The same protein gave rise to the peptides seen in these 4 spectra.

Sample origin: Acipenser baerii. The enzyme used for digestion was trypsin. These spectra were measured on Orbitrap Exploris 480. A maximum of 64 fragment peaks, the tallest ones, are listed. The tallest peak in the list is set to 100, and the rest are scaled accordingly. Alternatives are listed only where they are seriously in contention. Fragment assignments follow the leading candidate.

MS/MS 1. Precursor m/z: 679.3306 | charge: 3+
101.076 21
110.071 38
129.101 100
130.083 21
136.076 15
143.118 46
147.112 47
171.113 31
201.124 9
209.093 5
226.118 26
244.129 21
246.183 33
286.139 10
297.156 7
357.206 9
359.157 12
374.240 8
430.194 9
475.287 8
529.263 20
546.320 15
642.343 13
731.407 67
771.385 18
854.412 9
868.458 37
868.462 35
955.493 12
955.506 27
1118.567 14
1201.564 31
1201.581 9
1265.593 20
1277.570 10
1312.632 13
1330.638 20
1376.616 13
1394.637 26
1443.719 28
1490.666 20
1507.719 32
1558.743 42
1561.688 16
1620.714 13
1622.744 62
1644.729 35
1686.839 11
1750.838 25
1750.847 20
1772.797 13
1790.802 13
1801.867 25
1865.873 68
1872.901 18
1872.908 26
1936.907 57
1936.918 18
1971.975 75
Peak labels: 110.071 [Imm-H], 129.101 [y1-H2O], 136.076 [Imm-Y], 143.118 [a2], 147.112 [y1], 171.113 [b2], 244.129 [DK internal], 246.183 [y2], 286.139 [b3], 359.157 [DKD internal], 374.240 [y3], 430.194 [ADKD internal], 475.287 [y4], 529.263 [b5], 546.320 [y5], 642.343 [b6], 731.407 [y7], 771.385 [b7], 868.462 [y8], 955.493 [y9], 1118.567 [y10], 1265.593 [y11], 1330.638 [y12-CH4SO], 1376.616 [y12-H2O], 1394.637 [y12], 1443.719 [y13-CH4SO], 1490.666 [b13], 1507.719 [y13], 1558.743 [y14-CH4SO], 1561.688 [b14], 1622.744 [y14], 1644.729 [b15-H2O], 1686.839 [y15-CH4SO], 1750.847 [y15], 1772.797 [b16-H2O], 1790.802 [b16], 1801.867 [y16-CH4SO], 1865.873 [y16], 1872.908 [y17-CH4SO], 1936.907 [y17]
Proposed peptides:
  VADKDIEM[Oxidation]YSHGQATQVK 99%

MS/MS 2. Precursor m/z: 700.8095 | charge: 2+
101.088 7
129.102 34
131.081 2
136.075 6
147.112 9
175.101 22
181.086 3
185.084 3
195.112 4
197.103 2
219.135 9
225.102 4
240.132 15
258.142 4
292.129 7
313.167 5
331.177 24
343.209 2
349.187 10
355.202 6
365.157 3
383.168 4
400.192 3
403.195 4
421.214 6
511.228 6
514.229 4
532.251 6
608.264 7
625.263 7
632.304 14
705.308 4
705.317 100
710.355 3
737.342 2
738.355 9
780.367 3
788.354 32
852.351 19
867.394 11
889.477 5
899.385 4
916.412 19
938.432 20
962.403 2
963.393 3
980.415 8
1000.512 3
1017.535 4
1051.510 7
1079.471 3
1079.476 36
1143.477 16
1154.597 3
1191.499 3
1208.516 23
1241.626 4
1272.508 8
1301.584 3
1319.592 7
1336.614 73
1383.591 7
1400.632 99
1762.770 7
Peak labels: 136.075 [Imm-Y], 240.132 [b2-H2O], 258.142 [b2], 403.195 [b3-H2O], 421.214 [b3], 532.251 [b4-NH3], 608.264 [y6], 632.304 [b5-CH4SO], 705.317 [y7], 788.354 [y8-CH4SO], 852.351 [y8], 916.412 [y9-CH4SO], 963.393 [y9-NH3], 980.415 [y9], 1079.476 [y10-CH4SO], 1143.477 [y10], 1208.516 [y11-CH4SO], 1272.508 [y11]
Proposed peptides:
  KEYQM[Oxidation]PGGC[Methylthio]VAR 99%

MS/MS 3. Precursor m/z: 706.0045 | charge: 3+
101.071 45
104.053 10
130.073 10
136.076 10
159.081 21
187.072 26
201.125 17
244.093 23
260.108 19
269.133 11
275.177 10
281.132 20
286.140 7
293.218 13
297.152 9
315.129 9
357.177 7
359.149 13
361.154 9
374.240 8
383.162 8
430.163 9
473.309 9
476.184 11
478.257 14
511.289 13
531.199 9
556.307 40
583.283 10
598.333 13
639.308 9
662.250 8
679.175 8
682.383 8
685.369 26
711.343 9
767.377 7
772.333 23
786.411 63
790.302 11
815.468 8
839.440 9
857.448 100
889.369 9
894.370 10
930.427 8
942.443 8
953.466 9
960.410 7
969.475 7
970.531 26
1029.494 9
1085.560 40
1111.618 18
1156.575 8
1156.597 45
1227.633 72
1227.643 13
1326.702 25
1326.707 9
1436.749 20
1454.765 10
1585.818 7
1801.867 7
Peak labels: 101.071 [Imm-Q], 104.053 [Imm-M], 187.072 [b2], 244.093 [DQ internal], 260.108 [MQ internal], 315.129 [b3], 357.177 [VAAD internal], 361.154 [TMQ internal], 374.240 [y3], 430.163 [b4], 476.184 [QDTM internal], 531.199 [b5], 598.333 [y5], 662.250 [b6], 685.369 [y6], 786.411 [y7], 790.302 [b7], 839.440 [y8-H2O], 857.448 [y8], 889.369 [b8], 960.410 [b9], 970.531 [y9], 1085.560 [y10], 1156.597 [y11], 1227.633 [y12], 1326.702 [y13], 1436.749 [y14-H2O], 1454.765 [y14], 1585.818 [y15], 1801.867 [y17]
Proposed peptides:
  ADQDTMQVAADIATSSHVQK 99%

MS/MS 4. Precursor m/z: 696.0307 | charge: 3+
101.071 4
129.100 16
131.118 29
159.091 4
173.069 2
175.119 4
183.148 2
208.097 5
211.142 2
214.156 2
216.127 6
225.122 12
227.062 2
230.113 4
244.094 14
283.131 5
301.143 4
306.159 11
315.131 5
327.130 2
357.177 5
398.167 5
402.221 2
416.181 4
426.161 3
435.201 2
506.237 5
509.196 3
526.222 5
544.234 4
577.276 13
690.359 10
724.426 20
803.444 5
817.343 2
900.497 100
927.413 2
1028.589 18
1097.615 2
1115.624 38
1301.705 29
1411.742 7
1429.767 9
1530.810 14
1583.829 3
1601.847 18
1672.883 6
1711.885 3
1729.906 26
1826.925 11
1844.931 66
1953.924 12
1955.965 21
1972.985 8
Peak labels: 101.071 [Imm-Q], 159.091 [Imm-W], 175.119 [y1], 183.148 [PL-CO internal], 211.142 [PL internal], 214.156 [a2], 225.122 [b2-NH3], 230.113 [TQ internal], 244.094 [QD internal], 306.159 [y2], 315.131 [DGAA internal], 357.177 [b3], 435.201 [y3], 506.237 [y4], 577.276 [y5], 690.359 [y6], 803.444 [y7], 900.497 [y8], 1028.589 [y9], 1097.615 [y10-H2O], 1115.624 [y10], 1301.705 [y11], 1411.742 [y12-H2O], 1429.767 [y12], 1530.810 [y13], 1583.829 [y14-H2O], 1601.847 [y14], 1672.883 [y15], 1711.885 [y16-H2O], 1729.906 [y16], 1826.925 [y17-H2O], 1844.931 [y17], 1955.965 [y18-NH3], 1972.985 [y18]
Proposed peptides:
  LQDGAATQWSKPLLAAEMR 99%

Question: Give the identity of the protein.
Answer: Guanylate cyclase (EOD39_8564, A0A662YZ26, Acipenser ruthenus).